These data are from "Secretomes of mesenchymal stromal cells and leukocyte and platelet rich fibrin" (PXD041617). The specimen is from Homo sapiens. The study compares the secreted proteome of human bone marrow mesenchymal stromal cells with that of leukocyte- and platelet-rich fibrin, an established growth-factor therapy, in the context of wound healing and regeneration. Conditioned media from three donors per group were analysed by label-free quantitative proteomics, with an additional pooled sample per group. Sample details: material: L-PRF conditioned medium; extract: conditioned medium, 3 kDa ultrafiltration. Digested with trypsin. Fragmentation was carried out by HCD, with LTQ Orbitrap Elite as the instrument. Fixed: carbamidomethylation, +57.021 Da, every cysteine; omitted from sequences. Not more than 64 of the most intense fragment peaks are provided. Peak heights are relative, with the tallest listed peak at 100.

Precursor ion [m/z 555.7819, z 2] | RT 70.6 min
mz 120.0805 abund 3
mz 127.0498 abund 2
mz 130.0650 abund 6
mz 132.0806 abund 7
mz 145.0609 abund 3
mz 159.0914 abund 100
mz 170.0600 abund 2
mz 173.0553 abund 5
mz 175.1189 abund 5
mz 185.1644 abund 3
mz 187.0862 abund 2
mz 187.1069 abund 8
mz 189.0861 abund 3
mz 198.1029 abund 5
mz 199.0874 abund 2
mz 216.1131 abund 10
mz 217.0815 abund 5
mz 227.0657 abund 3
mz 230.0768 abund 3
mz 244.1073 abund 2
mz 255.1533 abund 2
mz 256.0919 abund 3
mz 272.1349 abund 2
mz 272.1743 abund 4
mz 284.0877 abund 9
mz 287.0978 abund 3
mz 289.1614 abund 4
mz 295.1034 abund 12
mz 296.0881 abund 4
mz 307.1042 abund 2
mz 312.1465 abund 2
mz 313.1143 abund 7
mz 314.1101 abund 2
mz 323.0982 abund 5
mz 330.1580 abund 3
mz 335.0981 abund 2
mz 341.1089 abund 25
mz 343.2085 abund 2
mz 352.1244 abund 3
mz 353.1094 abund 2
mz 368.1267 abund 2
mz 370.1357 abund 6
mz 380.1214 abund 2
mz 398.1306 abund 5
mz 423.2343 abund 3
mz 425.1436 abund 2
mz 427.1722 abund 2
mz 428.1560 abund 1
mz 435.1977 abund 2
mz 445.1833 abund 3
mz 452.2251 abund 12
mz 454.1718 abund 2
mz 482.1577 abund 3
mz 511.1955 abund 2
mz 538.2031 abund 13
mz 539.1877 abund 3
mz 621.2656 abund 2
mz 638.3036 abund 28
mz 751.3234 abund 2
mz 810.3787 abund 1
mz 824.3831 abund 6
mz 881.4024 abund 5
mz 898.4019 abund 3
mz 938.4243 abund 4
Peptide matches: none found
Observed mass: 1109.549 Da